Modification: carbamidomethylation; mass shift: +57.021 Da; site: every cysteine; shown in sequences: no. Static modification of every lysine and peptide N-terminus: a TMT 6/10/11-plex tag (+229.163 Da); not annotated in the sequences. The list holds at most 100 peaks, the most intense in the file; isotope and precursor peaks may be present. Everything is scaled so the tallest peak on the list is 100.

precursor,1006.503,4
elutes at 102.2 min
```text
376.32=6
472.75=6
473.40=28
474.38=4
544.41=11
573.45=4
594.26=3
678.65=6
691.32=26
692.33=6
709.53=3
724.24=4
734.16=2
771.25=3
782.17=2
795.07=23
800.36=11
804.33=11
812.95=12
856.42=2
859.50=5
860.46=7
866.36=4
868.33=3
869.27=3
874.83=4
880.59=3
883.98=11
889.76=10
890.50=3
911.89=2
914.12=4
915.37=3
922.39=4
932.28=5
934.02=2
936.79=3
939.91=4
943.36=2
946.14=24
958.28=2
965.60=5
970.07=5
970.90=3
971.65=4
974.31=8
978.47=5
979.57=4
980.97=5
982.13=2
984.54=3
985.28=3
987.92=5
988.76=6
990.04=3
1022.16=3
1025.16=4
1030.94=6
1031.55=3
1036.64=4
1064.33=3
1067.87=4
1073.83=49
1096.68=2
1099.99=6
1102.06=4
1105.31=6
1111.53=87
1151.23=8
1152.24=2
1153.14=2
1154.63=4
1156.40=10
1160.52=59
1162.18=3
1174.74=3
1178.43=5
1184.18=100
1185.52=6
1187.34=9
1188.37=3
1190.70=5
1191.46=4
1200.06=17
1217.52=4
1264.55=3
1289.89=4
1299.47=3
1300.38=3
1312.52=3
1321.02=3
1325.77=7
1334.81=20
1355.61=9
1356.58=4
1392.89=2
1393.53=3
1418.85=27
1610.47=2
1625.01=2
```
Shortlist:
1) VEDATEREEEGDEGGQTHLSPTAPAPSAQLFAPK, confident, 99%
Modified residues: only the fixed ones; Chemical formula: C167[13C]8H274N44[15N]2O62; Calculated mass: 4021.9911 Da; Bonds covered: 11 of 33; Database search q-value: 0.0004; Neutral mass: 4021.983 Da; Order taken from the database: V1-D3, A4-D12, E13-H18, P21-A23, P24-A25, P26-Q29, P33-K34
Peak assignments: b32^3 (1184.18) | b30^3 (1111.53) | b31^3 (1160.52) | b29^3 (1073.83) | y2 (473.40) | b25^2 (1418.85) | y4 (691.32) | b25^3 (946.14) | b12^2 (795.07) | b23^2 (1334.81) | b20^2 (1200.06) | y14^2 (812.95) | y3 (544.41) | y5 (804.33) | b20^3 (800.36) | b19^2 (1156.40) | y11 (1355.61) | y9 (1187.34) | y31^3 (1151.23) | b18^2 (1099.99) | y4 isotope (692.33) | y22^2 (1217.52) | y2 isotope (474.38) | y11 isotope (1356.58) | y9 isotope (1188.37)

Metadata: This one is from Homo sapiens. The protease used was trypsin. Tandem mass spectra were obtained on Orbitrap Fusion by means of CID fragmentation. MS2 resolution: low (0.5 m/z tolerance).